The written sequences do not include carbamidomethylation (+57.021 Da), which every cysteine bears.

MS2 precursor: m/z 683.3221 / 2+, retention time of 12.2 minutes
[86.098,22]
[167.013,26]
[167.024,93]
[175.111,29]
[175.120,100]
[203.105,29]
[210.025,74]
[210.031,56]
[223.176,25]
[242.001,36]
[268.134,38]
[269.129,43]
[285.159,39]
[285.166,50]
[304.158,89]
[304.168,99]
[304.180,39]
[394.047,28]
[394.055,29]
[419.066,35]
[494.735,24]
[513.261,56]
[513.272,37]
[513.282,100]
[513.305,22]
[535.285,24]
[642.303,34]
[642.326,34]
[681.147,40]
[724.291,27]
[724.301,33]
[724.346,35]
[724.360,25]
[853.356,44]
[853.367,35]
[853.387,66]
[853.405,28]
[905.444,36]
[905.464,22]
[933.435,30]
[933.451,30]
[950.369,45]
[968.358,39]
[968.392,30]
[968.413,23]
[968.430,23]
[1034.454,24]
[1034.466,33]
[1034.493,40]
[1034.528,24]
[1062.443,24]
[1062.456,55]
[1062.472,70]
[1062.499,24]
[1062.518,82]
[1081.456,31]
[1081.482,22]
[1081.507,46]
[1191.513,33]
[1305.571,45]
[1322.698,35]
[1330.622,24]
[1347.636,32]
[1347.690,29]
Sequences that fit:
  AGRIDEAGYEER: 99%
Modifications: none
Error: -1.8 ppm
Intensity explained: 28%
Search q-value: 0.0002
Identified fragments:
ion	m/z
y1 +R	175.120
y2 +E	304.158
y7	853.367
y8 +D	968.392
y9 +I	1081.482
b3 +AGR	285.166
b5 +ID	513.282
b6 +E	642.326
b9 +AGY	933.435
b10 +E	1062.472
b11 +E	1191.513
y8-H2O	950.369
a9	905.444
a10	1034.493
immonium L/I	86.098

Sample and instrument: Sampled organism(s): Streptomyces globisporus. The sample: material: mycelium; setting: rhizosphere isolate of wild medicinal plants; medium: ISP-4 broth; time: 3 days growth; extract: intracellular proteins, tryptic digest. The proteins had been digested by trypsin. Recorded on TripleTOF 5600.